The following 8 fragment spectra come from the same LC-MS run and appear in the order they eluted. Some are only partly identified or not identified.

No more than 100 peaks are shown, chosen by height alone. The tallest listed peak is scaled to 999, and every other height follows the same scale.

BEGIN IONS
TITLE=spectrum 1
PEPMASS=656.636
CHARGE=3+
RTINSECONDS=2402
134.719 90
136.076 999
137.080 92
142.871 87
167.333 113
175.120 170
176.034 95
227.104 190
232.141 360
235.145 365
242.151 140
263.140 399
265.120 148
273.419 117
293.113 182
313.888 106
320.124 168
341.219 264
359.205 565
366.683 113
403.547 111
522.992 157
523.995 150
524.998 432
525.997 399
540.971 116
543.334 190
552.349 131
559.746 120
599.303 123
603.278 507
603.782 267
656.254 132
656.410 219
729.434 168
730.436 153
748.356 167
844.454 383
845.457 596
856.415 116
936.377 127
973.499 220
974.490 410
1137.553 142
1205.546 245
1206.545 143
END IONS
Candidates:
1. VYLC[+57.0215]PEPTC[+57.0215]VHHDPSR as its M+1 isotope, probability 85%
Ions assigned:
- immonium Y, 136.076
- y3, 359.205
- y10^2, 603.278
- b2, 263.140
- a2, 235.145
- y10^2 M+1, 603.782
- y10, 1205.546
- y1, 175.120
- y6, 748.356
- y10 M+1, 1206.545
- immonium Y M+1, 137.080

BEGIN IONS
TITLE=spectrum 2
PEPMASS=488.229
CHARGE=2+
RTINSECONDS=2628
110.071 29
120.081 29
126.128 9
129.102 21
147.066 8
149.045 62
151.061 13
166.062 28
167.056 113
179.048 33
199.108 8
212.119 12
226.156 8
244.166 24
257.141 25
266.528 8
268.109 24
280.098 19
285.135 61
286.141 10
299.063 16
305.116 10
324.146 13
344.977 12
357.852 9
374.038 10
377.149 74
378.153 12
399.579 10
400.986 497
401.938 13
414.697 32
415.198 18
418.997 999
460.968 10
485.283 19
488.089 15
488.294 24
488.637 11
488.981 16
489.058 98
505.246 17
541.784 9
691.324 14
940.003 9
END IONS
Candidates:
1. FHWKPTC[+57.0215], probability 90%
Ions assigned:
- y3, 377.149
- b2, 285.135
- y1, 179.048
- y6^2, 414.697
- immonium F, 120.081
- immonium H, 110.071
- a2, 257.141
- y2, 280.098
- y6^2 M+1, 415.198
- y4, 505.246
- y5, 691.324
- y3 M+1, 378.153
- b2 M+1, 286.141

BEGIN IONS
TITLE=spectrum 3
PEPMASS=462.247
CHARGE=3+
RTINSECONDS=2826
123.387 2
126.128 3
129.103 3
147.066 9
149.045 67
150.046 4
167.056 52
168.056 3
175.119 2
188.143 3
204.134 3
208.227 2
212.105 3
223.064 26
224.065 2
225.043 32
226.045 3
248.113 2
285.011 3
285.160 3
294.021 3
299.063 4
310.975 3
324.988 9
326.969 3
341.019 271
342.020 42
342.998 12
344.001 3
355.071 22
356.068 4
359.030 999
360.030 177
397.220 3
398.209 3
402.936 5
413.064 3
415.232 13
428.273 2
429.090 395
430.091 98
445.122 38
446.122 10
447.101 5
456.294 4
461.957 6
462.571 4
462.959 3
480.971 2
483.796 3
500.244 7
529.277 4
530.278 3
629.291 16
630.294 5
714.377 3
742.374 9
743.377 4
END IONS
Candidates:
1. LRDDELLNPNGK as its M+1 isotope, probability 60%
Ions assigned:
- b5, 629.291
- y4, 415.232
- b6, 742.374
- b4, 500.244
- b5 M+1, 630.294
- b6 M+1, 743.377
- y5, 529.277
- y4-NH3, 398.209
- y4-H2O, 397.220
- a6, 714.377
- y5 M+1, 530.278
- y1-H2O, 129.103
- y2, 204.134

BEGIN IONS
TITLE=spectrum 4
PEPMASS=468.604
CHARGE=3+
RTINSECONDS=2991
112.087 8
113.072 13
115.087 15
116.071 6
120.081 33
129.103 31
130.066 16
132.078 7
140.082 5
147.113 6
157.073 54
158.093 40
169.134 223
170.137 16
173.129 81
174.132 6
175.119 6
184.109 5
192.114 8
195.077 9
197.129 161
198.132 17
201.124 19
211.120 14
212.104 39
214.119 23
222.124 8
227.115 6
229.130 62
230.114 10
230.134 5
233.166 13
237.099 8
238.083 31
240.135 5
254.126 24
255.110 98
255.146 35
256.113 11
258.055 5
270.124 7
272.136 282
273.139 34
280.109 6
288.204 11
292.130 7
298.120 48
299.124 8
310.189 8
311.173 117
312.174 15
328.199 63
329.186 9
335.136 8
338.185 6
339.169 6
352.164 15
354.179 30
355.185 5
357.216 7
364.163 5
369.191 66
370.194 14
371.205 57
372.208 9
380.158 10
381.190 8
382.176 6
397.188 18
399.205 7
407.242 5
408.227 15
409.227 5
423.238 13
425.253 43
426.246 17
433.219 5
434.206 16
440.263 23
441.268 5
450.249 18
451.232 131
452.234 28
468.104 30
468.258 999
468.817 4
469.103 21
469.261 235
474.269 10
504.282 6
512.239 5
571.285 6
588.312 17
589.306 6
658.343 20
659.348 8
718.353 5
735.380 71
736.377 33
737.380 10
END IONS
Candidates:
1. FIKDLKPGDLEK as its M+1 isotope, probability 50%
Ions assigned:
- immonium F, 120.081
- y1-H2O, 129.103
- y6, 658.343
- a2, 233.166
- y6 M+1, 659.348
- y1, 147.113
- b4, 504.282

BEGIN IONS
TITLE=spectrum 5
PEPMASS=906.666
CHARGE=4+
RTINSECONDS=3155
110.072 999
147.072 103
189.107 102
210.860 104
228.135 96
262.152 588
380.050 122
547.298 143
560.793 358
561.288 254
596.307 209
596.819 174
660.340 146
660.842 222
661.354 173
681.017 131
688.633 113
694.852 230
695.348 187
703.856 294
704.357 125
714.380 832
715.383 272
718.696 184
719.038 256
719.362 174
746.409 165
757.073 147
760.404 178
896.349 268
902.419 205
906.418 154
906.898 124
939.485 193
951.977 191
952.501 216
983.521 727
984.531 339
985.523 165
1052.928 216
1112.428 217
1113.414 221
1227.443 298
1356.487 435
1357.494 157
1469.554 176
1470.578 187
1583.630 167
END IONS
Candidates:
1. LTLRDDPTAHAQSLPASQHNLEDTDETC[+57.0215]EDSR as its M+1 isotope, probability 85%
Ions assigned:
- immonium H, 110.072
- b6, 714.380
- b9, 983.521
- y2, 262.152
- y11, 1356.487
- b10^2, 560.793
- b9 M+1, 984.531
- y10, 1227.443
- b13^2, 703.856
- b6 M+1, 715.383
- y7, 896.349
- b13-H2O^2, 694.852
- b12^2 M+1, 660.842
- y9, 1112.428
- b11^2, 596.307
- b18^2, 951.977
- b13-H2O^2 M+1, 695.348
- b20^3, 718.696
- b14^2, 760.404
- y12, 1469.554
- y13, 1583.630
- y11 M+1, 1357.494
- precursor^4, 906.418
- b12^2, 660.340
- b13^2 M+1, 704.357
- int NL, 228.135

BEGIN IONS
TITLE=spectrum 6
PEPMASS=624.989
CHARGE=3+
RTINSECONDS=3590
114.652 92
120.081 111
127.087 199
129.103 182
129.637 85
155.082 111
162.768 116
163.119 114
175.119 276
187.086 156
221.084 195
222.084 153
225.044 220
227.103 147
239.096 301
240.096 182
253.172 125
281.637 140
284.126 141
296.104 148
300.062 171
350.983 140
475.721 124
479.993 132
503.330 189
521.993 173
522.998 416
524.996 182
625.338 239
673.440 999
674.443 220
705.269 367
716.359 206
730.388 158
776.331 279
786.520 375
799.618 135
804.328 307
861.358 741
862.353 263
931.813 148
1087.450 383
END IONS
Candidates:
1. [+57.0215]-SRDEC[+57.0215]VGPELGLSLKR, probability 30%
Ions assigned:
- y6, 673.440
- b7, 861.358
- b9, 1087.450
- y7, 786.520
- b5, 705.269
- b6, 804.328
- y1, 175.119
- y6 M+1, 674.443
- int GP-CO, 127.087
- y4, 503.330
- int PE, 227.103
- int GPE, 284.126
- int GP, 155.082

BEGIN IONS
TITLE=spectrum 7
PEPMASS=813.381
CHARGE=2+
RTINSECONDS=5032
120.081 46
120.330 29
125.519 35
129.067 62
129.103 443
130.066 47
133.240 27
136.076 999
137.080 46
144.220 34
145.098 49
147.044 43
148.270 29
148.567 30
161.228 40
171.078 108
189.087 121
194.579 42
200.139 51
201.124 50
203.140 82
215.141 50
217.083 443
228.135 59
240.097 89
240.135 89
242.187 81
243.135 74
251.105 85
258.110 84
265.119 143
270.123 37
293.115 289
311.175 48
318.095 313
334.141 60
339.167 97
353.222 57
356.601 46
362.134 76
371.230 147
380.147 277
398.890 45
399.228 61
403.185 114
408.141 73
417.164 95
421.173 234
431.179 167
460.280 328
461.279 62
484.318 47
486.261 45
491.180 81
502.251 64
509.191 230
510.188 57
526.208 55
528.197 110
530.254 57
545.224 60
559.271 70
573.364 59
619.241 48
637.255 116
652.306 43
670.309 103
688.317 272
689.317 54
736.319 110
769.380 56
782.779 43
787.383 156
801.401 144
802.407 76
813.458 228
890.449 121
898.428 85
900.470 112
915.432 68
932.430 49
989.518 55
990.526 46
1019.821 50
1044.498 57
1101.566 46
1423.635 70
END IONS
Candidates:
1. TDYEQVSDDIKELA, probability 99%
Ions assigned:
- immonium Y, 136.076
- b2, 217.083
- y4, 460.280
- int SDD, 318.095
- b3, 380.147
- int YEQ, 421.173
- b4, 509.191
- int SDDI, 431.179
- int IKE, 371.230
- a2, 189.087
- y8, 890.449
- b5, 637.255
- b6, 736.319
- int VSDD, 417.164
- y2, 203.140
- b4-H2O, 491.180
- b3-H2O, 362.134
- int DYE, 408.141
- b12, 1423.635
- y4 M+1, 461.279
- y5, 573.364
- int IKE-H2O, 353.222
- y9, 989.518
- b5-H2O, 619.241
- int IKEL, 484.318
- y9 M+1, 990.526
- immonium Y M+1, 137.080
- y9-H2O^2, 486.261

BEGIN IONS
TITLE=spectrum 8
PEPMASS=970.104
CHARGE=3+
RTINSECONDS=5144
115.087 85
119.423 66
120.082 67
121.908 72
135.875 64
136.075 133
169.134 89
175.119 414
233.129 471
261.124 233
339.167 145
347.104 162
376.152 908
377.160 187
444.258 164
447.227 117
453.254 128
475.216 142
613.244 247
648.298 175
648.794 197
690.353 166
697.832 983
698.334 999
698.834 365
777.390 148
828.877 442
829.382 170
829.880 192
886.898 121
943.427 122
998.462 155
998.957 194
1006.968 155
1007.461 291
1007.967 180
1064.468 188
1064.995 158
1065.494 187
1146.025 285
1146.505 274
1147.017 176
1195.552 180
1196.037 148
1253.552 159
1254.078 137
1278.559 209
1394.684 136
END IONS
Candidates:
1. AAPYDVYDQLDFDVPVGTRGDC[+57.0215]YDR as its M+1 isotope, probability 90%
Ions assigned:
- y12^2 M+1, 698.334
- y12^2, 697.832
- int PYD, 376.152
- y14^2, 828.877
- y1, 175.119
- y12^2 M+2, 698.834
- y17^2 M+1, 1007.461
- y19^2, 1146.025
- y4, 613.244
- y11-NH3, 1278.559
- y11^2 M+1, 648.794
- y17-NH3^2 M+1, 998.957
- y14^2 M+2, 829.880
- y18^2, 1064.468
- y17^2 M+2, 1007.967
- y20^2, 1195.552
- y11^2, 648.298
- y14^2 M+1, 829.382
- y17-NH3^2, 998.462
- y17^2, 1006.968
- y12, 1394.684
- immonium Y, 136.075
- a2, 115.087
- immonium F, 120.082

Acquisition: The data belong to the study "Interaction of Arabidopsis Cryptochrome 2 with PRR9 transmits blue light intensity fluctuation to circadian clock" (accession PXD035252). organism=Arabidopsis thaliana. Sample details: genotype: PRR9:PRR9-GFP transgenic; material: seedlings; treatment: blue light 40 µmol m-2 s-1; time: 5 h blue light from ZT0 (ZT5); medium: MS medium with 3% sucrose; extract: GFP-Trap immunoprecipitation of PRR9-GFP, on-bead trypsin digest. Proteins were cut into peptides with trypsin. Fragmentation: HCD; instrument: Orbitrap Fusion Lumos.